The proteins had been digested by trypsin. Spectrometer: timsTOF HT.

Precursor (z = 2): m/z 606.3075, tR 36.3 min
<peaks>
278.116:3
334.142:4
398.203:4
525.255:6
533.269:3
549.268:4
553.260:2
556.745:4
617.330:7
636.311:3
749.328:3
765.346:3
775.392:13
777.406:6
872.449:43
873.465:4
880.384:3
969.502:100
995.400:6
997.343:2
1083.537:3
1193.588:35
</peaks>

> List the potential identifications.
QNPPSAAEIER - secure, 99%

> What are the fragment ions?
533.269 → y10-18^2
553.260 → PPSAAE internal
617.330 → y5
775.392 → y7
872.449 → y8
969.502 → y9
1083.537 → y10